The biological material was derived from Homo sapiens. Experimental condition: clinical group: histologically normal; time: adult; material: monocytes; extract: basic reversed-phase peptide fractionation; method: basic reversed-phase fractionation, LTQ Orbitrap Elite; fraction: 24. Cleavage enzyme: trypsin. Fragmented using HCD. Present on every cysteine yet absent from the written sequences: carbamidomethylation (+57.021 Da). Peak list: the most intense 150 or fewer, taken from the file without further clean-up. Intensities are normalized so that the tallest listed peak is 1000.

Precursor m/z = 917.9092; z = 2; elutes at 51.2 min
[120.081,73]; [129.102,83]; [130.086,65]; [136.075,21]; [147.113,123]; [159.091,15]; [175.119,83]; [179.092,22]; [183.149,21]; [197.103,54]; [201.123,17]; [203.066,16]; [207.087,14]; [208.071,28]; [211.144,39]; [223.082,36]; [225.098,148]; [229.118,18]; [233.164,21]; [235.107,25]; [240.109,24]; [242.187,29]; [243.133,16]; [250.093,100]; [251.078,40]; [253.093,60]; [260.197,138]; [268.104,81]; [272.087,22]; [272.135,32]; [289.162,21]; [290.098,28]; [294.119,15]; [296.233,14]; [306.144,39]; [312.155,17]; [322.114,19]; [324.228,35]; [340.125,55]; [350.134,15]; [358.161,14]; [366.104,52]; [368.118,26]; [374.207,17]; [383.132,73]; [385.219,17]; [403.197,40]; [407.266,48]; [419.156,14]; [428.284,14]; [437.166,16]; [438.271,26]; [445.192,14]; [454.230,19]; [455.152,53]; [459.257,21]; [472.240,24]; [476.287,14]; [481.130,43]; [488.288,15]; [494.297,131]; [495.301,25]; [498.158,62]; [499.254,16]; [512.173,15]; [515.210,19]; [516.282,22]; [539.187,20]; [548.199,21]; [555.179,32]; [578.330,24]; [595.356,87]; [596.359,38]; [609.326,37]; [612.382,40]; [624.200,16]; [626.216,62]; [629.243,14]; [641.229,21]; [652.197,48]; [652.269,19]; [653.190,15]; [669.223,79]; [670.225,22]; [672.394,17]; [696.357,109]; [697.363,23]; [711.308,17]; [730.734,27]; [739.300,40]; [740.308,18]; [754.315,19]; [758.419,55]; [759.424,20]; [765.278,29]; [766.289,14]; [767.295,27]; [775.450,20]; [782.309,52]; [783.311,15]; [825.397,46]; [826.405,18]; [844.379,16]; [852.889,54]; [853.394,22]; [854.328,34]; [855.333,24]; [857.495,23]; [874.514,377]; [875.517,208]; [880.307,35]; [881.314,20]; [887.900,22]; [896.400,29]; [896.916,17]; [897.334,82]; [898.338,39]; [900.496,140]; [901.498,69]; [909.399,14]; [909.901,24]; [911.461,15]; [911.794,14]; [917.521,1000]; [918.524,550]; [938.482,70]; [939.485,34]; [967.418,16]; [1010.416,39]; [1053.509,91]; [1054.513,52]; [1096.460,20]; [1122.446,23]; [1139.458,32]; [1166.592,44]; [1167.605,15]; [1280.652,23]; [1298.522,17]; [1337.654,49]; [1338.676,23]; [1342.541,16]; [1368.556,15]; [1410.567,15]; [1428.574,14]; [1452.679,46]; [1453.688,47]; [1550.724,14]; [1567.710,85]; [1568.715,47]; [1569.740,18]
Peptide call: [+43.0058]-SHDDGNIDLESDSFLK
How sure: firm, 99%
Molecular formula: C76H115N21O32
Precursor mass error: +1.2 ppm
Explained intensity: 41%
Cleavages seen: 15 of 15
Protein: Protein SON (SON, P18583)
Location: 142-157
Observed mass: 1833.804 Da
Peak identities: 225.098: internal-HD-CO, 260.197: y2, 494.297: y4, 147.113: y1, 696.357: y6, 250.093: b2-H2O, 1053.509: y9, 1567.710: y14, 129.102: y1-H2O, 897.334: b8, 268.104: b2, 669.223: b6, 383.132: b3, 120.081: immonium F, 938.482: y8, 130.086: y1-NH3, 498.158: b4, 253.093: internal-HD, 852.889: y15 2+, 782.309: b7, 1054.513: y9 isotope, 1337.654: y12, 652.197: b6-NH3, 407.266: y3, 1568.715: y14 isotope, 1453.688: y13 isotope, 825.397: y7, 1452.679: y13, 1166.592: y10, 898.338: b8 isotope, 1010.416: b9, 609.326: y5, 880.307: b8-NH3, 939.485: y8 isotope, 555.179: b5, 1139.458: b10, 765.278: b7-NH3, 242.187: y2-H2O, 290.098: internal-SDS, 368.118: internal-HDD, 495.301: y4 isotope, 235.107: internal-SF, 240.109: a2, 909.901: parent-NH3 2+ isotope, 697.363: y6 isotope, 853.394: y15 2+ isotope, 272.087: internal-SDS-H2O, 670.225: b6 isotope, 641.229: a6, 881.314: b8-NH3 isotope, 754.315: a7, 229.118: internal-ID, 826.405: y7 isotope, 201.123: internal-ID-CO, 437.166: internal-SDSF, 844.379: y15-NH3 2+, 203.066: internal-SD, 243.133: internal-LE, 1167.605: y10 isotope, 783.311: b7 isotope, 350.134: internal-DSF, 358.161: internal-DLE, 476.287: y4-H2O, 909.399: parent-NH3 2+, 445.192: internal-DLES